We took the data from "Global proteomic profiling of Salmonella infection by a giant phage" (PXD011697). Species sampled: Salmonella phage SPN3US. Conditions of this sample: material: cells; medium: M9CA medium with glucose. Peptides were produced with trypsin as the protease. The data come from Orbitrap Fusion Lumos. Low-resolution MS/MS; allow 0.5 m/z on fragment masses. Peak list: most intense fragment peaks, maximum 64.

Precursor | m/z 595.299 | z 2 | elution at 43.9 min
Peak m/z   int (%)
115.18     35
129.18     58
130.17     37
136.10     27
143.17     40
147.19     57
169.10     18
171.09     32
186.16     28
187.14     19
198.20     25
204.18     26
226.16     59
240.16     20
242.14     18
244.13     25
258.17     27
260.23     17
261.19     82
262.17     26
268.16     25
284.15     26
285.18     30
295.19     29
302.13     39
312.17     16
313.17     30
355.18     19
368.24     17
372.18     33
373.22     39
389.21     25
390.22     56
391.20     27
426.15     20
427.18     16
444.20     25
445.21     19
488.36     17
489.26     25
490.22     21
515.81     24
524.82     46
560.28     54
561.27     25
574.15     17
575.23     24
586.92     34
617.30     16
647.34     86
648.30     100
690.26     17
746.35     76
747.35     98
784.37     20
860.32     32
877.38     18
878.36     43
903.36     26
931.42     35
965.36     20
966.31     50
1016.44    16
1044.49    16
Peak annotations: {"647.34": "y7", "261.19": "y3", "746.35": "y8", "226.16": "b3-H2O", "129.18": "y1-H2O", "147.19": "y1", "390.22": "y4", "560.28": "y6", "143.17": "b2", "115.18": "a2", "285.18": "a4", "313.17": "b4", "295.19": "b4-H2O", "186.16": "y2-H2O", "204.18": "y2", "561.27": "y6 iso1", "244.13": "b3", "444.20": "b5", "489.26": "y5", "426.15": "b5-H2O", "877.38": "y9"}
Best hit: AATS(-h2o)MVSAVEGGK (low) / AAT(-h2o)SMVSAVEGGK (very low)
The doubt is over which residue is modified.